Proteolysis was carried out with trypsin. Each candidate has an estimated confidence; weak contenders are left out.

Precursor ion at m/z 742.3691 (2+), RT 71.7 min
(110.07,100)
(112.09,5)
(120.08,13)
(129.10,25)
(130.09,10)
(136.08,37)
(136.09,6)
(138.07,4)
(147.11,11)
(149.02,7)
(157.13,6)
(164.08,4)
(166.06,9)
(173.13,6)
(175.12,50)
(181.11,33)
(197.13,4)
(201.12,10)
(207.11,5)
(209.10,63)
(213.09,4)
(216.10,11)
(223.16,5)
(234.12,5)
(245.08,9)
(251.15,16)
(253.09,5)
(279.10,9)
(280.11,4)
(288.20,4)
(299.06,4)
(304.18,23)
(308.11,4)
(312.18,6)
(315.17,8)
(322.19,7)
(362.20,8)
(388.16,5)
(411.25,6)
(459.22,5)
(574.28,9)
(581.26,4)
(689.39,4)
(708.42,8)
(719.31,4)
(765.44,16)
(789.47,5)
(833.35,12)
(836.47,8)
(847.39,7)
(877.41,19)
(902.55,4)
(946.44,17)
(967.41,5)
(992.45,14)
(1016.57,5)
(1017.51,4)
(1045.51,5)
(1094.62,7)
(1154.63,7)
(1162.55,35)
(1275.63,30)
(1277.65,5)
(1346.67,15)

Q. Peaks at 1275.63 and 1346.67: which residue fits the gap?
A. They sit 71.04 apart, and that matches alanine (A) (residue mass 71.04).

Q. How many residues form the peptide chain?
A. Its length is 13 residues.

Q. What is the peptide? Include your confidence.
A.
  HAIGIDC[Carbamidomethyl]SNIIDR (confidence 0.99)

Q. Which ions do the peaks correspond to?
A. Imm-H 110.07, b2 209.10, y1 175.12, y10 1162.55, a2 181.11, y11 1275.63, b3-H2O 304.18, y7 877.41, y12 1346.67, y8 992.45, int SNI 315.17, b3 322.19, Imm-R-NH3 112.09

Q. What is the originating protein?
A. type I protein arginine methyltransferase (PRMT1, Q4PLC2), residues 94 to 106.

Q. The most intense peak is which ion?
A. For m/z 110.07, the assignment is Imm-H: the immonium ion of histidine.

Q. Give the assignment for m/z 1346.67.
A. At m/z 1346.67: y12, corresponding to the last 12 residues (AIGIDCSNIIDR), charge 1+.

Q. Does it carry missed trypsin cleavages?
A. No site was missed.